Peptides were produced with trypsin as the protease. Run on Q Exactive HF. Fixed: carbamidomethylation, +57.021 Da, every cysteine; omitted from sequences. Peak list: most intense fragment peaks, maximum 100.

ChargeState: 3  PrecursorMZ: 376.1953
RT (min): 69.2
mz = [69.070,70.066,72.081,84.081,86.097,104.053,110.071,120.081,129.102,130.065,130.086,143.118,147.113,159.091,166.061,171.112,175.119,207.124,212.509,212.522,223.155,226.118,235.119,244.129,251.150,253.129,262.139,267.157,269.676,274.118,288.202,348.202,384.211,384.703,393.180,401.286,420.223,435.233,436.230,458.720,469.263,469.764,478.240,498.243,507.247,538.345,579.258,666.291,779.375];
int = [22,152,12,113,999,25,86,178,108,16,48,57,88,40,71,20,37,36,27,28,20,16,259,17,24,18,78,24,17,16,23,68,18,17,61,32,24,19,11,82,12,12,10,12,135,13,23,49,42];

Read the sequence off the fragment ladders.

Precursor record: m/z 376.1953 | charge 3+ | neutral mass 1125.564 Da.

The y ladder begins at 19.018 (water plus a proton) and is read from the C-terminus:
y1 147.113: +128.095 = K
y2 262.139: +115.026 = D
y3 393.180: +131.041 = M
y4 579.258: +186.078 = W
y5 666.291: +87.033 = S
y6 779.375: +113.084 = L/I
Last y -> MH+ (whole peptide): 347.20 = a gap (residues unknown)

That gives (347.20 Da)LSWMDK; these steps do not settle the rest. Leu and Ile weigh the same, so both are written L.

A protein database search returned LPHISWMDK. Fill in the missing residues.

LPH weighs 347.196, for the gap of 347.20.
Peptide mass: 1125.564 Da (calculated).

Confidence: firm
Fragment assignments:
m/z 147.113: y1
m/z 262.139: y2
m/z 393.180: y3
m/z 579.258: y4
m/z 666.291: y5
m/z 779.375: y6
m/z 458.720: y7++
m/z 507.247: y8++
m/z 348.202: b3
m/z 129.102: y1-H2O
m/z 130.086: y1-NH3
m/z 244.129: y2-H2O
m/z 498.243: y8-H2O++
m/z 207.124: PH-CO internal
m/z 223.155: HI-CO internal
m/z 235.119: PH internal
m/z 251.150: HI internal
m/z 274.118: SW internal
m/z 435.233: PHIS internal
m/z 70.066: immonium P
m/z 84.081: immonium K-NH3
m/z 86.097: immonium L/I
m/z 104.053: immonium M
m/z 110.071: immonium H
m/z 159.091: immonium W